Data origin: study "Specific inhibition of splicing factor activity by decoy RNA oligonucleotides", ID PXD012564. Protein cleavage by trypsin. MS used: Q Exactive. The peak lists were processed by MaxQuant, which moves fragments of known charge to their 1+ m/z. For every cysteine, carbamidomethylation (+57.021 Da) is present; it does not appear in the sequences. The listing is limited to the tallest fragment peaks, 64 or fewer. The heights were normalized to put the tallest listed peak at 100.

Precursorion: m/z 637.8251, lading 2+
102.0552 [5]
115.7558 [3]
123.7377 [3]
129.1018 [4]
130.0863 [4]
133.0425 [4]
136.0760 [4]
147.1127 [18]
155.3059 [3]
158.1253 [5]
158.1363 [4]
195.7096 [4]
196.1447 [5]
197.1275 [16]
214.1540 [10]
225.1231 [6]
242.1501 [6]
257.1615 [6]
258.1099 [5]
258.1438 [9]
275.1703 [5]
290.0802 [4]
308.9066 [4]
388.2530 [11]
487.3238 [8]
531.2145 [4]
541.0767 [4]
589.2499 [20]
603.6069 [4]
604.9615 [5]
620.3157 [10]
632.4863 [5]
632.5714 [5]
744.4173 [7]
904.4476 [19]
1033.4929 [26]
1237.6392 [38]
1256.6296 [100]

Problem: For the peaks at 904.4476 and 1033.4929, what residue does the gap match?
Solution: Delta = 129.0453; match: glutamate (E) (residue mass 129.0426).

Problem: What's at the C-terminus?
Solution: The residue is lysine (K).

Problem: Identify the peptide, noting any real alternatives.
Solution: QLECEQVLQK (almost certain, 99%)

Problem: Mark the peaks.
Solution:
mz,ion
147.11,y1
275.17,y2
388.25,y3
487.32,y4
744.42,y6
904.45,y7
1033.49,y8
242.15,b2
531.21,b4
129.10,y1-H2O
130.09,y1-NH3
257.16,y2-H2O
258.14,y2-NH3
225.12,b2-NH3
214.15,a2
102.06,Imm-E
133.04,Imm-C(cam)

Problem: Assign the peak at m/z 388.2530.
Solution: mz=388.2530; ion=y3; description=the last 3 residues (LQK), charge 1+

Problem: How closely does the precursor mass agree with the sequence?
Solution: The m/z calculates to 637.8241, so the error is +1.6 ppm.

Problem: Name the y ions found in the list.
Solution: y1, y2, y3, y4, y6, y7 and y8.